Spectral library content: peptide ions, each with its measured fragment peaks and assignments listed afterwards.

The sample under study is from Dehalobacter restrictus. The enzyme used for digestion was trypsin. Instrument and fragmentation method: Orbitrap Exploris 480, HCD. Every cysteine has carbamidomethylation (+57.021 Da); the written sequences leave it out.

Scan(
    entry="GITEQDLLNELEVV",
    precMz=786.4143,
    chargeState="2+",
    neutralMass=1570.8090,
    mz_values=[118.09, 120.08, 143.12, 171.11, 171.15, 175.12, 183.11, 201.12, 215.14, 217.15, 225.12, 228.13, 229.12, 231.10, 243.13, 244.09, 254.15, 272.16, 339.17, 340.15, 342.20, 354.17, 357.18, 359.16, 372.18, 383.19, 399.22, 401.20, 425.24, 453.23, 468.21, 470.26, 473.28, 474.18, 486.22, 529.26, 548.27, 569.26, 585.29, 587.27, 599.31, 626.28, 644.29, 682.34, 696.32, 700.35, 712.35, 713.35, 729.38, 739.36, 757.37, 769.38, 852.44, 870.46, 871.47, 926.41, 943.43, 967.48, 983.44, 984.51, 1078.51, 1095.53, 1096.52, 1113.54],
    intensity_values=[34, 8, 42, 22, 6, 7, 15, 18, 13, 100, 7, 9, 17, 16, 33, 43, 14, 19, 6, 7, 11, 6, 40, 12, 10, 14, 8, 7, 9, 9, 14, 16, 15, 17, 30, 9, 7, 9, 16, 15, 10, 18, 18, 8, 12, 12, 7, 11, 7, 22, 34, 8, 12, 25, 11, 7, 17, 10, 7, 14, 9, 11, 24, 55],
    label=["y1", "", "a2", "b2", "", "", "", "internal DL-28", "internal IT", "y2", "internal EL-18", "internal LN", "internal DL", "internal TE", "internal EL", "internal QD", "b3-18", "b3", "", "", "internal DLL", "internal ELE-18", "internal QDL", "internal TEQ", "internal ELE", "b4-18", "", "b4", "", "", "", "internal QDLL", "", "internal TEQD", "internal EQDL", "b5", "", "", "", "", "", "b6-18", "b6", "", "", "", "", "", "a7", "b7-18", "b7", "", "b8-18", "b8", "", "", "", "b9-17", "", "b9", "", "b10-18", "b10-17", "b10"]
)
ID confidence: almost certain, 99%

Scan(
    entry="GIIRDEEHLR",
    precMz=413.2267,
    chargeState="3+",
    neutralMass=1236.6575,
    mz_values=[110.07, 112.09, 120.08, 129.10, 130.07, 130.09, 136.08, 141.10, 143.12, 147.11, 158.09, 169.13, 171.11, 173.13, 175.12, 197.13, 213.13, 233.13, 237.12, 246.18, 256.18, 261.13, 267.15, 268.65, 271.14, 275.66, 288.20, 304.16, 327.12, 344.67, 364.70, 370.22, 381.20, 394.22, 401.18, 418.20, 418.26, 425.26, 469.23, 477.74, 481.25, 482.23, 499.26, 511.29, 525.28, 525.77, 529.30, 532.27, 534.28, 548.25, 555.32, 565.27, 571.32, 631.34, 656.37, 658.39, 678.36, 684.37, 688.34, 691.39, 728.39, 729.43, 798.37, 813.41],
    intensity_values=[28, 7, 27, 27, 5, 10, 11, 16, 63, 18, 6, 37, 5, 5, 46, 10, 13, 54, 12, 5, 5, 8, 9, 6, 15, 10, 25, 7, 7, 13, 26, 14, 41, 7, 10, 35, 9, 17, 6, 12, 9, 8, 14, 5, 10, 11, 10, 18, 81, 6, 6, 100, 13, 19, 6, 5, 25, 9, 86, 5, 16, 6, 5, 6],
    label=["imm(H)", "imm(R-17)", "", "", "", "", "", "", "a2", "", "y1-17", "", "b2", "", "y1", "", "y3^2", "", "", "", "", "", "", "y4-18^2", "", "", "y2", "", "", "", "", "", "", "y9^3", "internal RDE", "", "", "y3", "y7-17^2", "y7^2", "", "", "", "", "y8-18^2", "y8-17^2", "", "", "y8^2", "", "b5", "", "", "", "a6", "", "", "b6", "", "", "", "", "y6", "b7"]
)
ID confidence: almost certain, 99%

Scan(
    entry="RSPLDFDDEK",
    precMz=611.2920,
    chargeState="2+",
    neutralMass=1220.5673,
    mz_values=[110.07, 112.09, 115.09, 120.08, 129.10, 130.09, 136.08, 141.10, 143.12, 147.11, 157.11, 157.13, 158.09, 175.12, 185.09, 185.13, 187.14, 189.09, 199.12, 217.08, 223.16, 231.10, 240.13, 244.14, 251.15, 255.15, 258.15, 262.15, 263.10, 267.11, 276.16, 300.12, 318.13, 352.20, 378.13, 391.18, 397.25, 426.28, 454.28, 465.28, 502.78, 506.21, 552.28, 569.30, 601.81, 602.28, 602.78, 653.28, 716.37, 738.37, 745.36, 772.40, 809.36, 814.38, 831.40, 874.44, 929.40, 946.43, 971.53, 978.44, 1046.50, 1047.47, 1075.47, 1093.48],
    intensity_values=[40, 5, 4, 19, 57, 36, 13, 5, 4, 52, 7, 5, 5, 27, 4, 4, 5, 4, 4, 10, 9, 12, 12, 8, 9, 6, 48, 15, 4, 10, 37, 4, 4, 17, 7, 14, 9, 5, 13, 7, 5, 5, 8, 68, 7, 11, 8, 13, 8, 4, 5, 6, 5, 5, 34, 7, 9, 100, 10, 5, 5, 13, 29, 6],
    label=["", "imm(R-17)", "", "imm(F)", "y1-18", "y1-17", "", "", "", "y1", "", "", "", "", "internal SP", "", "", "", "", "", "", "", "", "b2", "", "", "y2-18", "", "internal DF", "", "y2", "", "", "", "internal DFD", "y3", "", "a4", "b4", "", "", "y4", "b5-17", "b5", "", "parent-18^2", "parent-17^2", "y5", "b6", "", "", "", "", "b7-17", "b7", "", "b8-17", "b8", "", "y8", "", "y9-18", "b9", ""]
)
ID confidence: almost certain, 99%

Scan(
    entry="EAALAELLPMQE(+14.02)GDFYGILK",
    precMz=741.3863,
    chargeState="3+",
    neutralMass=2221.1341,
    mz_values=[116.07, 120.08, 129.10, 136.08, 141.07, 143.12, 147.11, 153.10, 159.08, 171.15, 173.09, 175.12, 187.07, 187.14, 199.14, 201.09, 201.11, 201.12, 215.14, 229.10, 235.14, 241.12, 243.13, 258.15, 260.20, 261.09, 272.12, 279.13, 286.14, 310.18, 314.17, 343.16, 355.16, 357.16, 357.21, 367.20, 373.17, 385.21, 423.26, 430.30, 472.24, 480.28, 585.29, 627.35, 680.36, 698.37, 706.35, 726.42, 771.40, 779.41, 780.41, 789.41, 825.49, 892.49, 893.49, 912.48, 926.54, 1006.57, 1041.56, 1055.54, 1098.58, 1135.62, 1197.65, 1266.66],
    intensity_values=[5, 13, 12, 10, 6, 5, 14, 6, 16, 23, 5, 5, 72, 16, 8, 7, 12, 6, 10, 8, 8, 6, 6, 16, 8, 6, 13, 6, 92, 21, 12, 9, 6, 10, 7, 8, 7, 16, 5, 6, 11, 25, 8, 31, 5, 10, 7, 24, 5, 7, 10, 8, 13, 5, 9, 11, 17, 6, 17, 11, 100, 6, 37, 11],
    label=["", "imm(F)", "y1-18", "imm(Y)", "", "", "y1", "", "", "", "a2", "", "", "y3^2", "", "b2", "", "", "", "", "", "", "", "", "y2", "", "b3", "", "", "", "", "", "", "", "a4", "b4-18", "", "b4", "", "y4", "", "", "b6", "", "b7-18", "b7", "y12^2", "", "", "", "", "", "", "", "", "y8", "", "", "", "y9", "", "", "", ""]
)
ID confidence: highly likely, 85%

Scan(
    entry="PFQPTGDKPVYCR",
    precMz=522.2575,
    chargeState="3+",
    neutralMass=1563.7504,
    mz_values=[110.07, 120.08, 129.10, 130.09, 136.08, 141.10, 147.11, 165.10, 169.10, 169.13, 171.11, 175.12, 217.13, 218.15, 226.12, 245.13, 251.15, 265.12, 276.13, 298.14, 301.13, 301.19, 331.19, 347.67, 358.21, 371.16, 373.19, 381.21, 383.23, 411.22, 412.72, 414.21, 457.28, 458.27, 488.23, 493.28, 498.21, 499.26, 513.76, 518.27, 524.31, 528.31, 548.27, 564.32, 596.79, 631.35, 651.82, 652.31, 656.34, 661.37, 694.33, 727.38, 744.44, 751.36, 798.41, 822.32, 822.43, 855.47, 873.48, 921.39, 944.52, 994.48, 1095.52, 1192.58],
    intensity_values=[54, 38, 95, 27, 57, 76, 48, 11, 60, 9, 9, 29, 51, 24, 11, 29, 16, 13, 10, 46, 13, 10, 17, 11, 20, 18, 22, 23, 7, 16, 8, 7, 7, 14, 10, 12, 21, 10, 7, 31, 9, 18, 13, 12, 39, 23, 22, 38, 9, 16, 100, 18, 22, 10, 9, 18, 17, 9, 44, 11, 56, 12, 11, 15],
    label=["", "imm(F)", "", "", "imm(Y)", "", "", "", "", "", "", "y1", "a2", "", "", "b2", "", "", "", "", "", "", "", "y5^2", "", "internal PTGD", "b3", "", "", "", "", "", "", "", "", "", "y3", "", "", "", "", "", "y9^2", "", "y10^2", "", "y11-18^2", "y11-17^2", "", "", "y5", "", "", "", "", "", "y6", "", "", "", "", "y8", "y9", "y10"]
)
ID confidence: almost certain, 99%

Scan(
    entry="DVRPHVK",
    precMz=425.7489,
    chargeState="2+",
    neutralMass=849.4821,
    mz_values=[110.07, 112.09, 115.09, 129.10, 130.09, 136.08, 147.11, 166.06, 187.11, 207.12, 209.14, 215.10, 228.17, 229.16, 231.65, 235.12, 237.13, 239.15, 245.65, 246.18, 256.18, 281.17, 281.19, 289.16, 295.18, 303.16, 304.19, 310.19, 318.70, 334.19, 338.70, 343.21, 352.70, 359.23, 359.72, 361.70, 363.23, 368.23, 370.26, 371.20, 383.24, 416.74, 417.24, 462.29, 468.26, 480.29, 490.29, 501.26, 508.30, 518.28, 561.36, 577.32, 588.29, 589.36, 605.31, 607.37, 619.37, 623.32, 636.39, 659.36, 676.39, 704.38, 721.41, 722.39],
    intensity_values=[8, 2, 2, 49, 38, 2, 56, 1, 20, 3, 1, 5, 5, 1, 4, 7, 2, 4, 4, 22, 3, 1, 2, 46, 1, 34, 2, 1, 2, 2, 6, 2, 3, 4, 3, 4, 4, 41, 1, 19, 3, 4, 5, 7, 4, 10, 25, 1, 1, 2, 10, 20, 4, 10, 100, 5, 7, 1, 6, 1, 43, 26, 2, 17],
    label=["imm(H)", "imm(R-17)", "", "y1-18", "y1-17", "", "y1", "", "a2", "internal PH-28", "internal HV-28", "b2", "y2-18", "y2-17", "", "internal PH", "internal HV", "", "", "y2", "internal VR", "", "", "", "", "b5^2", "", "y5-17^2", "y5^2", "internal PHV", "", "a3", "b6^2", "", "y6-17^2", "", "", "y6^2", "", "b3", "y3", "parent-18^2", "parent-17^2", "", "b4", "y4", "internal VRPH", "", "", "", "", "a5", "b5-17", "", "b5", "", "y5-17", "", "y5", "", "a6", "b6", "", ""]
)
ID confidence: almost certain, 99%